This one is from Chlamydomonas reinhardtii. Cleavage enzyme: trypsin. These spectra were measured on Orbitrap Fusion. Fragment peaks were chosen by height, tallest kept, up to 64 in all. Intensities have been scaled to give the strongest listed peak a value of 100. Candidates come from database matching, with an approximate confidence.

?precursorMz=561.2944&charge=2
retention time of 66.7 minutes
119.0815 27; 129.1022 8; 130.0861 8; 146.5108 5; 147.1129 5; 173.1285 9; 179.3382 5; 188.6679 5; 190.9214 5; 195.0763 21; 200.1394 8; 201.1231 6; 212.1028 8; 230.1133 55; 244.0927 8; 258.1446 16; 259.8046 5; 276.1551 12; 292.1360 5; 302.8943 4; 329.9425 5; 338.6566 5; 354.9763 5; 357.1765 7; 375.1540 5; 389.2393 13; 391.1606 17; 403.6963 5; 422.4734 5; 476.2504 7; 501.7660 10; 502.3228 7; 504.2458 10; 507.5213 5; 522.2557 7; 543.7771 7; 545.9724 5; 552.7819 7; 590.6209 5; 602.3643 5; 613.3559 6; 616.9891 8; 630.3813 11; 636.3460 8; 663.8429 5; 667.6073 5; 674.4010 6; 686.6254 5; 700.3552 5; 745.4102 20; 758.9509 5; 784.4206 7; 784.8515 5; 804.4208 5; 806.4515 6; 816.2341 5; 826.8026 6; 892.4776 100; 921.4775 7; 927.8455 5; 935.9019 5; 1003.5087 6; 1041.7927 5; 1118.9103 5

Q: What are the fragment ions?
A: 892.4776 -> y7+ | 230.1133 -> b2+ | 745.4102 -> y6+ | 391.1606 -> internal QFD | 258.1446 -> y2-H2O+ | 389.2393 -> y3+ | 276.1551 -> y2+ | 630.3813 -> y5+ | 504.2458 -> internal FDQI | 501.7660 -> y8-H2O++ | 129.1022 -> y1-H2O+ | 244.0927 -> internal DQ | 130.0861 -> y1-NH3+ | 212.1028 -> b2-H2O+ | 357.1765 -> internal DQI | 502.3228 -> y4+ | 552.7819 -> precursor-NH3++ | 1003.5087 -> y8-NH3+ | 613.3559 -> y5-NH3+ | 147.1129 -> y1+

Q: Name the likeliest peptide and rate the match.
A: TQFDQIIEK [0.99]

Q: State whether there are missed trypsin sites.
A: Zero missed sites.

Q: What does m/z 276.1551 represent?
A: Identity of m/z 276.1551: y2+ - the last 2 residues (EK), charge 1+.

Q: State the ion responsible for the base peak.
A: Peak at m/z 892.4776, assigned y7+: the last 7 residues (FDQIIEK), charge 1+.